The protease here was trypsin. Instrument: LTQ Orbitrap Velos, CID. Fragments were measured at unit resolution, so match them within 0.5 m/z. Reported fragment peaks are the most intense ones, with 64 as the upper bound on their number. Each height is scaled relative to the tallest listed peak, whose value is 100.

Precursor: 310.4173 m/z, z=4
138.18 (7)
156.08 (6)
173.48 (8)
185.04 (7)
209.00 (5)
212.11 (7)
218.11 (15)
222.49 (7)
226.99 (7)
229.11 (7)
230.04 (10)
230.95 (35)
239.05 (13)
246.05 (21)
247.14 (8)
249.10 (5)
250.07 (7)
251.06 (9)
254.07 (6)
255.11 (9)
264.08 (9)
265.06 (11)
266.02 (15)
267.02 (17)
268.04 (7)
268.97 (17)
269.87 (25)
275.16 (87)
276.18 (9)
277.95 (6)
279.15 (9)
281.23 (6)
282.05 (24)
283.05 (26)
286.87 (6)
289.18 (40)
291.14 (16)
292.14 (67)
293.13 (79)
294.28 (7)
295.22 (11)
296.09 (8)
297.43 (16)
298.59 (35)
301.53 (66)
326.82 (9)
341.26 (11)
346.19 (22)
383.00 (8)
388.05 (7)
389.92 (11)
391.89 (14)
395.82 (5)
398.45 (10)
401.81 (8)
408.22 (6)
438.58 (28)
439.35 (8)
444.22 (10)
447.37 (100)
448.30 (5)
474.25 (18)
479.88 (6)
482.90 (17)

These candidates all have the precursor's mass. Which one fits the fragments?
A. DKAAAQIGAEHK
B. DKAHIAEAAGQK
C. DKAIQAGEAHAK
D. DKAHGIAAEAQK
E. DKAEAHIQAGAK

Answer: E
Matched b and y ions stand at 4 for A, 8 for B, 4 for C, 10 for D and 17 for E.

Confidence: firm
Fragment ions: y2 218.11, y3 275.16, b8+++ 298.59, y4 346.19, y8++ 398.45, b4 444.22, b8++ 447.37, y5 474.25, b9++ 482.90